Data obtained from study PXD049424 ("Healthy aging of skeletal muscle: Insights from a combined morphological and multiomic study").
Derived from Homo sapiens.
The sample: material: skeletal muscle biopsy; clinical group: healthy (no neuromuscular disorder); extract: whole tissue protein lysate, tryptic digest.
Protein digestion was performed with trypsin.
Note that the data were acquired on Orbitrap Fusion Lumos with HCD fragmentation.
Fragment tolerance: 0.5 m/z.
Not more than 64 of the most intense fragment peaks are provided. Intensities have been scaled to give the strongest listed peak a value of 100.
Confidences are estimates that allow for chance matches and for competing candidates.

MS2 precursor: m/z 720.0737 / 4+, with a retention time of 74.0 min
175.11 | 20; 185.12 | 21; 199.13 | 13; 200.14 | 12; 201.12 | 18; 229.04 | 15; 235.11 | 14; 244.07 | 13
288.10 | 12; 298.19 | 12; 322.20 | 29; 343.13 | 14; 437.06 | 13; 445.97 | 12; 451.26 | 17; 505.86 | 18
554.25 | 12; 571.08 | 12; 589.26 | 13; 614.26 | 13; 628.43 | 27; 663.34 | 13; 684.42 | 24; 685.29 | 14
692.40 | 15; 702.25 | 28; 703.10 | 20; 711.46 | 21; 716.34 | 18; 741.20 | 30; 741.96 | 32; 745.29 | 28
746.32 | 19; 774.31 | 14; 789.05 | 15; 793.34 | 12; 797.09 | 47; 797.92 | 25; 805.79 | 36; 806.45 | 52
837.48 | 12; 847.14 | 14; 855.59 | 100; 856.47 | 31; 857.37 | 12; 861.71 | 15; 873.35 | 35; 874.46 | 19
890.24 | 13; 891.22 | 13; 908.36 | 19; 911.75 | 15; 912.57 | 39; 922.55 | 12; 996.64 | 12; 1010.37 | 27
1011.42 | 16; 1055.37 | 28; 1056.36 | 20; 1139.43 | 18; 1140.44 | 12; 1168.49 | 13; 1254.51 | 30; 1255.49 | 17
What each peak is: 175.11 -> y1, 322.20 -> y2, 451.26 -> y3, 614.26 -> y4, 745.29 -> y5, 873.35 -> y6, 1010.37 -> y7, 505.86 -> y7++, 1139.43 -> y8, 1254.51 -> y9, 684.42 -> y10++, 741.20 -> y11++, 805.79 -> y12++, 855.59 -> y13++, 908.36 -> b6, 1055.37 -> b7, 1168.49 -> b8, 702.25 -> b4-H2O, 890.24 -> b6-H2O, 793.34 -> a5, 874.46 -> y6 iso1, 1011.42 -> y7 iso1, 1056.36 -> b7 iso1, 1140.44 -> y8 iso1, 1255.49 -> y9 iso1
Best hit: LC[+305.0682]PTTSFLVENLDEHQMYEFR
Probability correct: 55%